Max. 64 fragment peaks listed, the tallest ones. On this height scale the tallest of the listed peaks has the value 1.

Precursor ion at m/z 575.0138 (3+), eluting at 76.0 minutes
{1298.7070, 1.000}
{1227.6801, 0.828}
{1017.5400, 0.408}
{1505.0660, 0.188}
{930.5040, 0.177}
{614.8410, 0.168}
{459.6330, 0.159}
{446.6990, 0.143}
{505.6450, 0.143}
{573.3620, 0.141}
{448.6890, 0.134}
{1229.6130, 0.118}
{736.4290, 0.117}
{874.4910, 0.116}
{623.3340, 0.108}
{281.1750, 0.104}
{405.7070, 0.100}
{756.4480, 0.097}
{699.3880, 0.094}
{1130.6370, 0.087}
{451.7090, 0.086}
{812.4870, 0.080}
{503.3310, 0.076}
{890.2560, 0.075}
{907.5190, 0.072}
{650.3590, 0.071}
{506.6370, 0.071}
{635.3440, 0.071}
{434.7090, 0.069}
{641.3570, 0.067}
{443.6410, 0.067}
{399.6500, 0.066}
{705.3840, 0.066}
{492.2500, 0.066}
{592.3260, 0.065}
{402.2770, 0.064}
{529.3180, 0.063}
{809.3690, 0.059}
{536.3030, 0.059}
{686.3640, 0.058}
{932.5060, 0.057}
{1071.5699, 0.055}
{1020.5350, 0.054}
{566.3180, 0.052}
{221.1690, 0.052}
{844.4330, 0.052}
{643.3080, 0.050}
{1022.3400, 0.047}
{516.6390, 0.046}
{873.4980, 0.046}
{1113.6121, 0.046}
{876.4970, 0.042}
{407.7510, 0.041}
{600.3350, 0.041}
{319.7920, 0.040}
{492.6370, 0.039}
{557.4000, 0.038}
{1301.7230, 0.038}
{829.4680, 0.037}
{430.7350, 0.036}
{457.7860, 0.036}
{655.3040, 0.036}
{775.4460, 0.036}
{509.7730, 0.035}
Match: VLLVAPLSGHYATLLR (very strong, 99%)
Theoretical neutral mass: 1722.0192 Da; Error: +0.2 ppm; Bond coverage: 10 of 15; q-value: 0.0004; Residues the ladder does not order: A12-R16
Peaks accounted for: 573.3620 -> y5 | 736.4290 -> y6 | 873.4980 -> y7 | 930.5040 -> y8 | 1017.5400 -> y9 | 1130.6370 -> y10 | 1227.6801 -> y11 | 1298.7070 -> y12 | 699.3880 -> y13^2 | 812.4870 -> y15^2 | 1113.6121 -> y10-NH3 | 641.3570 -> y12-NH3^2 | 492.2500 -> PLSGH internal

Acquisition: Enzyme used for proteolysis: trypsin. Acquisition instrument: timsTOF Pro.